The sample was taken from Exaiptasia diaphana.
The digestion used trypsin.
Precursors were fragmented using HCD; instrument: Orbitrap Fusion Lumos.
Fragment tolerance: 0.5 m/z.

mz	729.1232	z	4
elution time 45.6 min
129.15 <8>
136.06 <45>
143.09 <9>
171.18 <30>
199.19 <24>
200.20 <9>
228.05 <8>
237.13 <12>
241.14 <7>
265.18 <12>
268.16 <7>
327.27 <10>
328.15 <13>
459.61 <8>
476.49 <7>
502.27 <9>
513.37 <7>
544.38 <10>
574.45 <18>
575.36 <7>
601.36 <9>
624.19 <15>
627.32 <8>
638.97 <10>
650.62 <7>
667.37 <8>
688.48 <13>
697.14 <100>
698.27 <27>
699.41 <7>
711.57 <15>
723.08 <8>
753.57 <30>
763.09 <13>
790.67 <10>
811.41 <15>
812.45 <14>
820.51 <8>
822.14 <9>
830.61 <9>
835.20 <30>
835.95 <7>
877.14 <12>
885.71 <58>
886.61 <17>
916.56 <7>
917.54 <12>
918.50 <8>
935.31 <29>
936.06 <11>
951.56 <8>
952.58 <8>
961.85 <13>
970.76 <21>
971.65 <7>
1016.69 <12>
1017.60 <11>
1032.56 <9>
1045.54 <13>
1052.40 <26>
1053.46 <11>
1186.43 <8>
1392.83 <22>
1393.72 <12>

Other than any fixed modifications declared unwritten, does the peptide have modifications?
Nope.

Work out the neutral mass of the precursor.
From (m/z − 1.00728) × 4 we get 2912.464 Da.

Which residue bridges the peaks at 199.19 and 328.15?
Taking the difference yields 128.96, in agreement with glutamate (E), residue mass 129.04.

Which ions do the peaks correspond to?
1392.83 = y(12), 697.14 = y(12)++, 753.57 = y(13)++, 835.20 = y(14)++, 885.71 = y(15)++, 935.31 = y(16)++, 970.76 = y(17)++, 199.19 = b(2), 328.15 = b(3), 544.38 = b(5), 811.41 = b(8), 1045.54 = b(10), 129.15 = y(1)-H2O, 228.05 = y(2)-H2O, 171.18 = a(2), 1052.40 = y(9) or y(18)++, 136.06 = imm(Y), 1393.72 = y(12) isotope

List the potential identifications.
VVEESPGIYAVTYIPNEEGRHNVNVK
Estimated confidence: 0.99
Other candidates: -

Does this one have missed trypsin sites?
missed=1; after R20.

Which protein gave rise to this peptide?
Calponin-homology (CH) domain-containing protein (A0A913WYH0), residues 1587 to 1612.